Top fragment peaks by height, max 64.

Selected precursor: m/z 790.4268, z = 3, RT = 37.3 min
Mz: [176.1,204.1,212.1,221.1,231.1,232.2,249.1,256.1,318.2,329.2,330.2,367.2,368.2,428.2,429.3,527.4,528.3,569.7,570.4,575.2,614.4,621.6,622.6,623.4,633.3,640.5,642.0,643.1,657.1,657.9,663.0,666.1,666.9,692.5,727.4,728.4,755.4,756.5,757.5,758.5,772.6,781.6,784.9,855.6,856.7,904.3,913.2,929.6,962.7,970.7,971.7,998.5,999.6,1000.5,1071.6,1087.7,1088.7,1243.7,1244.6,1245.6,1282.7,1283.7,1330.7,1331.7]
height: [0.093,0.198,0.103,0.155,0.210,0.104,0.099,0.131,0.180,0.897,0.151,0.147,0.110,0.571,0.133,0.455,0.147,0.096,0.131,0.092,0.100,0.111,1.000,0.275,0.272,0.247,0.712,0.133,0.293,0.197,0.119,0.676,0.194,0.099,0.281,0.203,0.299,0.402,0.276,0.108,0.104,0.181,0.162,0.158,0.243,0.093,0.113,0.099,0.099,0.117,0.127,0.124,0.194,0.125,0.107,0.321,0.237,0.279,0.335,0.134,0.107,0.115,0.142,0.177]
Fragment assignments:
232.2 y2
329.2 y3
428.2 y4
527.4 y5
640.5 y6
727.4 y7
855.6 y8
970.7 y9
1071.6 y10
1282.7 y12
642.0 y12++
692.5 y13++
614.4 b6
929.6 b9
1087.7 b11
971.7 b19++
913.2 b18-H2O++
962.7 b19-H2O++
429.3 y4 13C
528.3 y5 13C
1088.7 b11 13C
Sequences that fit: {"IKGTTISDLGTPNTDQSLVVPGR": "very strong"}
Chemical formula: C101H173N29O36
Monoisotopic mass: 2368.2598 Da
Bond coverage: 13 of 22
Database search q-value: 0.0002
Precursor neutral mass: 2368.259 Da

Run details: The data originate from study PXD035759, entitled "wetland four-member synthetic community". A four-species synthetic wetland community (cellulolytic fermenter, sulfate reducer, hydrogenotrophic and acetoclastic methanogens) was grown on cellulose for 7 days, with or without daily sulfate addition, to study cross-feeding and the response to sulfate intrusion. Recorded for this sample: organism: Ruminiclostridium cellulolyticum + Desulfovibrio vulgaris + Methanospirillum hungatei + Methanosaeta concilii; strain: H10 + Hildenborough + JF-1 + GP6; material: cells (quad-culture cell pellet); medium: modified VM medium with 10 g/L cellulose. The peptides come from proteins digested with trypsin. For these measurements the instrument was LTQ Orbitrap Elite and fragmentation was done by HCD. Fragment tolerance: 0.5 m/z.